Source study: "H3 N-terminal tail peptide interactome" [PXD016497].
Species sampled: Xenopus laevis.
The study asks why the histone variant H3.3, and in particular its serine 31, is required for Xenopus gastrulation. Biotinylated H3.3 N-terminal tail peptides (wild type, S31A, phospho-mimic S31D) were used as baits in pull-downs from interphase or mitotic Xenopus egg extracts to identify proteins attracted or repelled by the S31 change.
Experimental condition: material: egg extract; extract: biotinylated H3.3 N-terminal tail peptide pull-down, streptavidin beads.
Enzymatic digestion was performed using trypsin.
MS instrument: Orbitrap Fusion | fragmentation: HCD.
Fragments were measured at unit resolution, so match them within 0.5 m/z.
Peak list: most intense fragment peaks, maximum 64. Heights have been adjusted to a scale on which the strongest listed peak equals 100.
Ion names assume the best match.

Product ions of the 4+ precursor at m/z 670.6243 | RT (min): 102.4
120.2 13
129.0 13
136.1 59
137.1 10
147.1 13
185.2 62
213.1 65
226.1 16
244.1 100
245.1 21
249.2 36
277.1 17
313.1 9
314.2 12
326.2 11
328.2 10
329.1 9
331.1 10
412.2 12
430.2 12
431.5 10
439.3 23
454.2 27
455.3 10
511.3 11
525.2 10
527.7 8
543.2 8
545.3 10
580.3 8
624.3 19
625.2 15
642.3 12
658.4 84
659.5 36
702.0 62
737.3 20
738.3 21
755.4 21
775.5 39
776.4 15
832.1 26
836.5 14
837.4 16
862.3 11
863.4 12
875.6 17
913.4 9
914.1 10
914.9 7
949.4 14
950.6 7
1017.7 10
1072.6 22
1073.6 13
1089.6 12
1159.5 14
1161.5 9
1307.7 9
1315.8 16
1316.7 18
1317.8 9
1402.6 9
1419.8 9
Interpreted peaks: 129.0 = y1-H2O | 136.1 = immonium Y | 147.1 = y1 | 185.2 = a2 | 213.1 = b2 | 226.1 = y2-H2O | 244.1 = y2 | 326.2 = b3 | 439.3 = y13+++ | 454.2 = y4 | 455.3 = y4 isotope | 545.3 = y11++ | 624.3 = y6 | 658.4 = y13++ | 702.0 = y14++ | 737.3 = b7-H2O or y7 | 738.3 = b7-NH3 | 755.4 = b7 | 775.5 = y15++ | 832.1 = y16++ | 836.5 = b8-H2O | 837.4 = b8-NH3 | 913.4 = y17++ | 1017.7 = b9 | 1072.6 = y11-NH3 | 1073.6 = y11-NH3 isotope | 1089.6 = y11 | 1315.8 = y13 | 1402.6 = y14
Match: LVIVDNTVYLFSPEGSAHLGIPIPK [confident, 99%]
Mods: none
Elemental formula: C126H199N29O35
Share of listed intensity explained: 65%
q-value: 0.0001
From protein: Methylcrotonoyl-CoA carboxylase 1 (XELAEV_18029675mg, A0A974HI02)
Protein's organism: Xenopus laevis
Measured neutral mass: 2678.468 Da
Residues the ladder does not order: L1-V2, V4-T7, P13-E14, G15-L19, G20-I21, P22-I23